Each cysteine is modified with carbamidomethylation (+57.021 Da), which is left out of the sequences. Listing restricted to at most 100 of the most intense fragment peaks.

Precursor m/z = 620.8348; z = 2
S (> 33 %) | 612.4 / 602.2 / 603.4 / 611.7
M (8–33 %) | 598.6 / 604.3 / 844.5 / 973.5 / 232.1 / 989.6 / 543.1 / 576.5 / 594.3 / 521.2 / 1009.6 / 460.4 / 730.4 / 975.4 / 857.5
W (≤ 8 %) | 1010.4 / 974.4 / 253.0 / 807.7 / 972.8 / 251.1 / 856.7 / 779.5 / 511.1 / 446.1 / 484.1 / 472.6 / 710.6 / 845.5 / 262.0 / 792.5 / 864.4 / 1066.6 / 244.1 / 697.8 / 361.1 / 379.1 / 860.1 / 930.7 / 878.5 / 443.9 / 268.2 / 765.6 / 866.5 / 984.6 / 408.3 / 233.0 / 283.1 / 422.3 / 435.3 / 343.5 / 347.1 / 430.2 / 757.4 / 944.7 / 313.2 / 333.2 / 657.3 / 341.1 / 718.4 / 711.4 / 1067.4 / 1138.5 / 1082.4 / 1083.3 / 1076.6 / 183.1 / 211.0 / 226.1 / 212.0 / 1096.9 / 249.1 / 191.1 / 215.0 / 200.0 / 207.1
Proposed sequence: [+26.0157]-IKENGAAALDGR
Assignment confidence: 0.80
Other contenders: none of these, 0.20
Measured neutral mass: 1239.655 Da
Peak labels: 232.1 [y2+], 251.1 [b2-NH3+], 268.2 [b2+], 347.1 [y3+], 460.4 [y4+], 602.2 [y6+], 611.7 [parent-H2O++], 730.4 [y8+], 844.5 [y9+], 845.5 [y9+ isotope], 973.5 [y10+], 974.4 [y10+ isotope], 1009.6 [b10+], 1010.4 [b10+ isotope], 1066.6 [b11+]

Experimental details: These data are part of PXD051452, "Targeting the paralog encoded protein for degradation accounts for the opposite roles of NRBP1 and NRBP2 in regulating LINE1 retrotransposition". Biological source: Homo sapiens. Experimental condition: strain: MCF-7; material: cells; extract: immunoprecipitate, in-gel trypsin digest. Protein cleavage by trypsin. Fragment tolerance: 0.5 m/z.